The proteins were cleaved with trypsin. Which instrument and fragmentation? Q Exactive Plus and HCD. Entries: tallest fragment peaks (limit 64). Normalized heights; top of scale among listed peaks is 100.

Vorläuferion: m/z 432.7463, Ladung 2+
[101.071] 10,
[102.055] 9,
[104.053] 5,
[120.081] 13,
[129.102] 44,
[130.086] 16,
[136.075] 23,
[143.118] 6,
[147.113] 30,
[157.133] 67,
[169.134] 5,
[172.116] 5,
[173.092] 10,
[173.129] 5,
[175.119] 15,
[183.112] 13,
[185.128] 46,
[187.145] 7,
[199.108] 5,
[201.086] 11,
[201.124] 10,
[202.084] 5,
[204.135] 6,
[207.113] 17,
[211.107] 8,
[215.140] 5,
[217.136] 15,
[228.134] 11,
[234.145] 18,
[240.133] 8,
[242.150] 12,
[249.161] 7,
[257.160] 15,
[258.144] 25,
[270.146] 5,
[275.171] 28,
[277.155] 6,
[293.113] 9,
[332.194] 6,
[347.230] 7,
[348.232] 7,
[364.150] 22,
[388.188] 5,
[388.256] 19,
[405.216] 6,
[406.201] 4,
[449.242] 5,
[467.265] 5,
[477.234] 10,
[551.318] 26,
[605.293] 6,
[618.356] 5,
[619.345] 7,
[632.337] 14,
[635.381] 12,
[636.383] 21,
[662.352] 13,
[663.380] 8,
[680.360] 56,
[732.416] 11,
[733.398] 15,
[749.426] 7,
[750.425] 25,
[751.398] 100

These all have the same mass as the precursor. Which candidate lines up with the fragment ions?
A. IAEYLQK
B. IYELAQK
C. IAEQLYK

Best fit: A
Ion types: b and y; matched: 8 for A, 5 for B and 5 for C.

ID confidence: very high
Fragment ions:
y6 751.40
a2 157.13
y5 680.36
b2 185.13
y1-H2O 129.10
y1 147.11
y2 275.17
y4 551.32
y2-NH3 258.14
imm. Y 136.08
int(AEY) 364.15
y3 388.26
y1-NH3 130.09
y2-H2O 257.16
y5-H2O 662.35
int(LQ) 242.15
int(AE) 201.09
imm. Q 101.07
b4 477.23
int(AE-CO) 173.09
imm. E 102.06
int(EY) 293.11
int(YL-CO) 249.16
int(YLQ) 405.22
int(YL) 277.16
a4 449.24